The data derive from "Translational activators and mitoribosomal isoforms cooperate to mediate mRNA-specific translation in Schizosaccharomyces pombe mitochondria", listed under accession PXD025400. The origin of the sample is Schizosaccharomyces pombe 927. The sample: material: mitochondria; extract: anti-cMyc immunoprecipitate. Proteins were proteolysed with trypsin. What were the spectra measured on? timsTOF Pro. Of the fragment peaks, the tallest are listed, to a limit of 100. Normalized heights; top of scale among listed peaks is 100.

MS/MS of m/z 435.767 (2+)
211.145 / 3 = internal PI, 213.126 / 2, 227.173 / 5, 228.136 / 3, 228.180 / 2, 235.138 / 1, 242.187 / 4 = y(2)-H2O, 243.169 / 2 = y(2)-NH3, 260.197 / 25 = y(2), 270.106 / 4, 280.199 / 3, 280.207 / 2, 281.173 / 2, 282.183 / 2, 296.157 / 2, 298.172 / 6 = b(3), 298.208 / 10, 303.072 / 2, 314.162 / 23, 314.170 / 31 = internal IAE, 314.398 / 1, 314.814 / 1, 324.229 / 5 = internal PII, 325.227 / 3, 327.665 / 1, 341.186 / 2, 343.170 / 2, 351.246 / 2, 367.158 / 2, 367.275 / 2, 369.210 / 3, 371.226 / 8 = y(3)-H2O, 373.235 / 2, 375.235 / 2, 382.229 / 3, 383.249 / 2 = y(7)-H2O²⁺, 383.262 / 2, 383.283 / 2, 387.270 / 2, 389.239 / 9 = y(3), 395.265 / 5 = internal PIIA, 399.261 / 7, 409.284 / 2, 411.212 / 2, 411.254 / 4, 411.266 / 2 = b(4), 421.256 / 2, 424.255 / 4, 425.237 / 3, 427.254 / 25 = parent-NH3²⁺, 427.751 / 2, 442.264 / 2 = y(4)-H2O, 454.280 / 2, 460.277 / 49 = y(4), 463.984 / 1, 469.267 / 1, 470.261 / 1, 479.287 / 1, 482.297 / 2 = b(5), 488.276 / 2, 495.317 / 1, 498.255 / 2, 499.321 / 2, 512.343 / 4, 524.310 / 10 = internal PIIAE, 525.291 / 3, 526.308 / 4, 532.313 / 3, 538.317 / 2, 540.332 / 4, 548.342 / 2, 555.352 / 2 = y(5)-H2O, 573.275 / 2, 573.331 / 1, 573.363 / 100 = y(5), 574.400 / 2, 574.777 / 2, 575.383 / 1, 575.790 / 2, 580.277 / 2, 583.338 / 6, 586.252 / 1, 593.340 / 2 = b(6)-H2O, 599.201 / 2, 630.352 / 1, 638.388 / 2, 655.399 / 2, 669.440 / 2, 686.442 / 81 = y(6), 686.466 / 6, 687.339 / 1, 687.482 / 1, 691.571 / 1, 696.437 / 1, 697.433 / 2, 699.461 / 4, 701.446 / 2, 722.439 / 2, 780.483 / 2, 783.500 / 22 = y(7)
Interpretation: SPIIAELK
Estimated confidence: 99%
PTMs: none | Calculated monoisotopic mass: 869.5222 Da | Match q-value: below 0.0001 | Protein match: Heat shock protein 90 homolog (swo1, P41887) | Position in protein: 615-622 | Species: Schizosaccharomyces pombe | Order not fixed by the main ion series: L7-K8